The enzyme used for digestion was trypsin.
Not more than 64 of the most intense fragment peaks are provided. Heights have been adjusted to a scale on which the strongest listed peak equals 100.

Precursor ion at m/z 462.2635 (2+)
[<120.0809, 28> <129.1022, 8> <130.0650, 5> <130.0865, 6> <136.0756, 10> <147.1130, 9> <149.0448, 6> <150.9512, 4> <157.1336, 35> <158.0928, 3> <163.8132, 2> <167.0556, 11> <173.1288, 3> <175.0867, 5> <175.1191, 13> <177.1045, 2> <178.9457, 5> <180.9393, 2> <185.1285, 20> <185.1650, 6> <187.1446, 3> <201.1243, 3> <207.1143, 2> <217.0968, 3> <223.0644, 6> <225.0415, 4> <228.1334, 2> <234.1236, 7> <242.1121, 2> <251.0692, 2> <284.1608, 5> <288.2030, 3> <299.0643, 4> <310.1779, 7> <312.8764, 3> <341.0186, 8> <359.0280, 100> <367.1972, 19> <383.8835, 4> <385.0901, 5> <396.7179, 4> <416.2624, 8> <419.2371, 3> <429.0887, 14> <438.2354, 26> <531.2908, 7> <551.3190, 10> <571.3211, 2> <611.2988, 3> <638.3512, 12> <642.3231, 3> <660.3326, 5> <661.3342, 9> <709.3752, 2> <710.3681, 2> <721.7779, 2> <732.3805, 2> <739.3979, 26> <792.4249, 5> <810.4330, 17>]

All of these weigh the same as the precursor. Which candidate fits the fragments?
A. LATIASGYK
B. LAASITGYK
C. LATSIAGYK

Answer: C

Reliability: very strong, 99%
Peak assignments: 147.1130 y1, 310.1779 y2, 367.1972 y3, 438.2354 y4, 551.3190 y5, 638.3512 y6, 739.3979 y7, 810.4330 y8, 185.1285 b2, 129.1022 y1-H2O, 130.0865 y1-NH3, 792.4249 y8-H2O, 396.7179 y8-H2O^2, 157.1336 a2, 136.0756 imm. Y